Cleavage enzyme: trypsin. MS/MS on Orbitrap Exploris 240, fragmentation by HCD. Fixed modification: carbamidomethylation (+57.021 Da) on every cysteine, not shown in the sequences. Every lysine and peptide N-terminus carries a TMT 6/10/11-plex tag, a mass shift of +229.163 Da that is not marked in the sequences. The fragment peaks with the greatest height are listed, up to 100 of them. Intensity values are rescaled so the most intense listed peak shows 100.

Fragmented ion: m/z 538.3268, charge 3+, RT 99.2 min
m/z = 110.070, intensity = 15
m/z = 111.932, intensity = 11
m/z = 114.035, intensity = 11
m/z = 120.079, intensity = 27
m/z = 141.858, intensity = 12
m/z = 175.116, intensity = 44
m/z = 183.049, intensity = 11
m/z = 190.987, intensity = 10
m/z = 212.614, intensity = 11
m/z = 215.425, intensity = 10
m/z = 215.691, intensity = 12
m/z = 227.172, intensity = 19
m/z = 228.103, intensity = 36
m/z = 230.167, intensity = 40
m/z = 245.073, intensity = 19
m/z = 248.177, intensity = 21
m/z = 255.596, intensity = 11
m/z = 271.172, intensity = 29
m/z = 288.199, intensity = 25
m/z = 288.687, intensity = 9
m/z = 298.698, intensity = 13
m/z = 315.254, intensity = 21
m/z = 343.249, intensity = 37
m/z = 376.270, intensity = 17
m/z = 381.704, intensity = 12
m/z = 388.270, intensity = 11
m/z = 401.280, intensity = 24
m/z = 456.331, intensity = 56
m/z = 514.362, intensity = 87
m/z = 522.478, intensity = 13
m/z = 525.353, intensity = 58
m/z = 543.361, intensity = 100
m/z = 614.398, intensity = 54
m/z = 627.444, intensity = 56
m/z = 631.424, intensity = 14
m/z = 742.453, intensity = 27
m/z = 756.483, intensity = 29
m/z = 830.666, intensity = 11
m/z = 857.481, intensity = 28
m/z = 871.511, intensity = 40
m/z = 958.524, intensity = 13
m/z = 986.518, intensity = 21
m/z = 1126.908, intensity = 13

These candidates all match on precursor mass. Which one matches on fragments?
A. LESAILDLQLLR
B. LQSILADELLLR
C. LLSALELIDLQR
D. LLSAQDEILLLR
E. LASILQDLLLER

D: LLSAQDEILLLR.

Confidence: 99%
Marked peaks: y1+ 175.12 | internal-IL 227.17 | tag ion 230.17 | internal-DE 245.07 | y2-NH3+ 271.17 | y2+ 288.20 | a1+ 315.25 | b1+ 343.25 | y3+ 401.28 | b2+ 456.33 | y4+ 514.36 | b3-H2O+ 525.35 | b3+ 543.36 | b4+ 614.40 | y5+ 627.44 | b5+ 742.45 | y6+ 756.48 | b6+ 857.48 | y7+ 871.51 | a7+ 958.52 | b7+ 986.52